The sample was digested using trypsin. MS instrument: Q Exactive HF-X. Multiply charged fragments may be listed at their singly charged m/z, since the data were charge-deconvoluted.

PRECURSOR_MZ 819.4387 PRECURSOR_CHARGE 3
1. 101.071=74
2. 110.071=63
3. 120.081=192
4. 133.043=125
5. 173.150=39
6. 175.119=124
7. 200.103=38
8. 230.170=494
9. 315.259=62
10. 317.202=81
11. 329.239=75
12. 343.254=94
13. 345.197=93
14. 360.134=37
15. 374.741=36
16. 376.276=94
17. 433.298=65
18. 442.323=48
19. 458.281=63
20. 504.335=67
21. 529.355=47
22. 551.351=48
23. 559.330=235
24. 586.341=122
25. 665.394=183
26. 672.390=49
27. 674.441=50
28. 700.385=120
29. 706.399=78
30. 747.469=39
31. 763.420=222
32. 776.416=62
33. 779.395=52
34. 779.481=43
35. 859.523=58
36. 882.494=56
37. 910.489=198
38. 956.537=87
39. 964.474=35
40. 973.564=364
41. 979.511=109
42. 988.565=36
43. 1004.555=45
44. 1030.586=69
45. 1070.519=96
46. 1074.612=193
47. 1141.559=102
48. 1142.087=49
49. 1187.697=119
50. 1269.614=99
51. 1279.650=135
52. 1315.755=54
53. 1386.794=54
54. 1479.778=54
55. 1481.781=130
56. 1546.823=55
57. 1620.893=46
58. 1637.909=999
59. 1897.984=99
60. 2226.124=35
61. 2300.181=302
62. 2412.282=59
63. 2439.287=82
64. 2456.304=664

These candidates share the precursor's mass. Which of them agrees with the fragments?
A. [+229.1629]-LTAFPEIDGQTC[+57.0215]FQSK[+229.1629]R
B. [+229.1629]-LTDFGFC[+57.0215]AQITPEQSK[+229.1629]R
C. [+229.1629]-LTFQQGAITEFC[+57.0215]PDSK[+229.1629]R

The answer is B. How many b and y ions does each candidate match? 3 for A, 17 for B and 3 for C.

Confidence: 98%
Peak assignments: {"175.119": "y1", "747.469": "y4", "973.564": "y6", "1074.612": "y7", "1187.697": "y8", "1315.755": "y9", "1386.794": "y10", "1546.823": "y11", "1897.984": "y14", "343.254": "b1", "559.330": "b3", "706.399": "b4", "763.420": "b5", "910.489": "b6", "1070.519": "b7", "1141.559": "b8", "1269.614": "b9", "956.537": "y6-NH3", "315.259": "a1", "882.494": "a6", "2456.304": "precursor", "360.134": "internal C[+57.0215]AQ", "101.071": "Imm-Q", "120.081": "Imm-F", "133.043": "Imm-C(cam)", "230.170": "intact tag"}